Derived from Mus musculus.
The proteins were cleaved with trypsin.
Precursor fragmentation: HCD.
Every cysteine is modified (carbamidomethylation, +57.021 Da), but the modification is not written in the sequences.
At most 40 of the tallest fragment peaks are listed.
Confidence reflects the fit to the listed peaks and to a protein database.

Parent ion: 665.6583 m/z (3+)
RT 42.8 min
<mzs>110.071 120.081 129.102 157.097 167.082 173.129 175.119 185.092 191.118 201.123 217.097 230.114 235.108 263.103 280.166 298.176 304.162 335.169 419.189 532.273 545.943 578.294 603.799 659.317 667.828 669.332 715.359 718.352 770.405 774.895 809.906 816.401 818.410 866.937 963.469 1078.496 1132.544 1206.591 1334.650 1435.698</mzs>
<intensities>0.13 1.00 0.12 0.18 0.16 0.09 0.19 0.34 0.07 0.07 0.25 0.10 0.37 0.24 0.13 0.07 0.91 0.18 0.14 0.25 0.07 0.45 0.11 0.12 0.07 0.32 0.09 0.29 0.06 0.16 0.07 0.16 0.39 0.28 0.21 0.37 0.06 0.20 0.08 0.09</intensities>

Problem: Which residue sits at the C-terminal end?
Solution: It is arginine (R).

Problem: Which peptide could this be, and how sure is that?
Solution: FDPSLTQKDFFHLDER, very high, 99%

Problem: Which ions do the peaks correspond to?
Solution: 110.071: imm. H, 120.081: imm. F, 157.097: PS-CO internal, 167.082: PS-H2O internal, 173.129: SL-CO internal, 175.119: y(1), 185.092: PS internal, 201.123: SL internal, 230.114: TQ internal, 235.108: a(2), 263.103: b(2), 280.166: PSL-H2O internal, 298.176: PSL internal, 304.162: y(2), 335.169: y(5)²⁺, 419.189: y(3), 532.273: y(4), 545.943: y(13)³⁺, 578.294: y(14)³⁺, 603.799: y(9)²⁺, 659.317: y(10)-NH3²⁺, 667.828: y(10)²⁺, 669.332: y(5), 718.352: y(11)²⁺, 774.895: y(12)²⁺, 816.401: y(6), 818.410: y(13)²⁺, 866.937: y(14)²⁺, 963.469: y(7), 1078.496: y(8), 1206.591: y(9), 1334.650: y(10), 1435.698: y(11)